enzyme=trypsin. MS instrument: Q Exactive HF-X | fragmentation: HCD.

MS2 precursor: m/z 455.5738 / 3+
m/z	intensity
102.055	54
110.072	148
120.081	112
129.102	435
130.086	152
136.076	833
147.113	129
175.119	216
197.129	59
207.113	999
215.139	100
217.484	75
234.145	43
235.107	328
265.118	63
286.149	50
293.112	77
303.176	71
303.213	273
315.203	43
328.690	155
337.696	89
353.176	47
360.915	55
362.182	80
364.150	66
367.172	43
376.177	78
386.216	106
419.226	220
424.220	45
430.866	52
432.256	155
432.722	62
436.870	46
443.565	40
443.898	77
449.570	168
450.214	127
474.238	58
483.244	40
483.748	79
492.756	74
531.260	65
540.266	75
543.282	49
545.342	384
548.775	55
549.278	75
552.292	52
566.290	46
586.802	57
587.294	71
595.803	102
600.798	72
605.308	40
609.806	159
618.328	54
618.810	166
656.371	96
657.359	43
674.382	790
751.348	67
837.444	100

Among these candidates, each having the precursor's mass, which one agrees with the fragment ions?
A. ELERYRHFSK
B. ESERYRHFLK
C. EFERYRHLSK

Answer: A (ELERYRHFSK). Count of matched b and y ions: 11 for A, 4 for B and 5 for C.

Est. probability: 99%
Explained peaks: 147.113: y1, 234.145: y2, 674.382: y5, 337.696: y5++, 837.444: y6, 419.226: y6++, 618.328: y9++, 424.220: b6++, 492.756: b7++, 566.290: b8++, 609.806: b9++, 129.102: y1-H2O, 130.086: y1-NH3, 656.371: y5-H2O, 657.359: y5-NH3, 328.690: y5-H2O++, 483.748: b7-H2O++, 600.798: b9-H2O++, 102.055: a1, 215.139: a2, 449.570: prec-H2O+++, 207.113: internal FS-CO, 235.107: internal FS, 286.149: internal ER, 110.072: imm H, 120.081: imm F, 136.076: imm Y